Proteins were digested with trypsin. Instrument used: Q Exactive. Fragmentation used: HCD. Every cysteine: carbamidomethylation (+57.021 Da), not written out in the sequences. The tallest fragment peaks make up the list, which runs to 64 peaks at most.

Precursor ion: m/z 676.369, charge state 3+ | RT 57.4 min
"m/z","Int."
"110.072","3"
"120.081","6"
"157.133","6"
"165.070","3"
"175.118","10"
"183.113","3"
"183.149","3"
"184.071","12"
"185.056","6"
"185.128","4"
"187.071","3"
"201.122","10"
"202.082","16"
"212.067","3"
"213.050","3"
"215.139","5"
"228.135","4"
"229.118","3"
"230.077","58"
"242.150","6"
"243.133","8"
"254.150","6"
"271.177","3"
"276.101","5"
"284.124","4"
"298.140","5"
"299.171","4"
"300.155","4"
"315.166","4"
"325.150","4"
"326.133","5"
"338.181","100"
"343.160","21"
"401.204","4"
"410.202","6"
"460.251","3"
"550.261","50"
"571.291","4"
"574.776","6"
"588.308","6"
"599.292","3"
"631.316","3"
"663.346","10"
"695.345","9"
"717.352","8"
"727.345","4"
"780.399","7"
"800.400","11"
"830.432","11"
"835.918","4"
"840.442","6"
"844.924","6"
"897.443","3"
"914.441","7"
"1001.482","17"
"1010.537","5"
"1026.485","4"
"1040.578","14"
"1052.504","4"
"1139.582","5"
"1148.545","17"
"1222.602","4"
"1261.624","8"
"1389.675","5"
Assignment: ISALEVVM[+15.9949]QPLLEQGVER, 90%
Calculated monoisotopic mass: 2026.0769 Da | Explained intensity: 12% | Bond coverage: 7 of 17 | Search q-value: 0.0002 | Measured neutral mass: 2026.085 Da | Residues the ladder does not order: I1-S2, A3-Q9, P10-L11, G15-E17
Interpreted peaks: 175.118 = y1; 183.113 = b2-H2O; 201.122 = b2; 254.150 = b3-H2O; 460.251 = y4; 588.308 = y5; 717.352 = y6; 830.432 = y7; 1040.578 = y9